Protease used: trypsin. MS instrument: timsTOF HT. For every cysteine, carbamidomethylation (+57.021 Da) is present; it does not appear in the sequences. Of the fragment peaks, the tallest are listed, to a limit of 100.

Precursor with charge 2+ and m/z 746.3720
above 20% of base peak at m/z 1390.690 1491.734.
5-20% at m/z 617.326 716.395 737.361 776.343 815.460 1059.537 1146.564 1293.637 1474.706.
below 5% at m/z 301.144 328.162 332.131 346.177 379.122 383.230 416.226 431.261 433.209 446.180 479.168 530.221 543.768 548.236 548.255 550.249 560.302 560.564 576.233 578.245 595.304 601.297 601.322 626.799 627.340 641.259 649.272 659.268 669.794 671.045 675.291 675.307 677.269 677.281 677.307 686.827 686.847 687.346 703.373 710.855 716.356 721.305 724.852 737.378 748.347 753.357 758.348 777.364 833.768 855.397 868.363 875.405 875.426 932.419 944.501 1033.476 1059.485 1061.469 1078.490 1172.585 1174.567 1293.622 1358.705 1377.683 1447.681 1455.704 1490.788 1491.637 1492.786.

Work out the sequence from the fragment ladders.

The neutral mass is 1490.729 Da for the 2+ precursor at m/z 746.3720.

In the y series, reading runs from the C-terminus and begins at water plus a proton (19.018):
y 431.261: +412.243 = a gap of unknown composition
y 560.302: +129.041 = E
y 617.326: +57.024 = G
y 716.395: +99.069 = V
y 815.460: +99.065 = V
y 944.501: +129.041 = E
y 1059.537: +115.036 = D
y 1146.564: +87.027 = S
y 1293.637: +147.073 = F
y 1390.690: +97.053 = P
End of the y ladder to MH+: 101.05 = T

We read the b series from the N-terminus, starting from a proton (1.007):
b 346.177: +345.170 = a gap of unknown composition
b 433.209: +87.032 = S
b 548.236: +115.027 = D
b 677.281: +129.045 = E
b 776.343: +99.062 = V
b 875.405: +99.062 = V
b 932.419: +57.014 = G
b 1061.469: +129.050 = E
b 1174.567: +113.098 = L/I
Remaining mass between the last b ion and MH+ - H2O: 299.16 = perhaps L/I + W (order unknown)

So far the sequence reads TPFSDEVVGEL[299.16], with masses in place of the unread parts. Any L could be I.

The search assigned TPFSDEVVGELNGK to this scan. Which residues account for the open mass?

299.16: NGK, 299.159 by calculation
The whole peptide comes to 1490.725 Da, against 1490.729 measured.

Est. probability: 99%
Peak labels:
ion	m/z
b3-H2O	328.162
b3	346.177
y4	431.261
b4	433.209
b5-H2O	530.221
b5	548.236
y5	560.302
internal-PFSDE	576.233
y6	617.326
b6-H2O	659.268
b6	677.281
y13-H2O 2+	686.847
y13-NH3 2+	687.346
y7	716.395
prec-H2O 2+	737.361
a7	748.347
b7-H2O	758.348
b7	776.343
y8	815.460
b8	875.405
b9	932.419
y9	944.501
y10	1059.537
b10	1061.469
y11	1146.564
b11	1174.567
y12	1293.637
y13	1390.690
prec	1491.734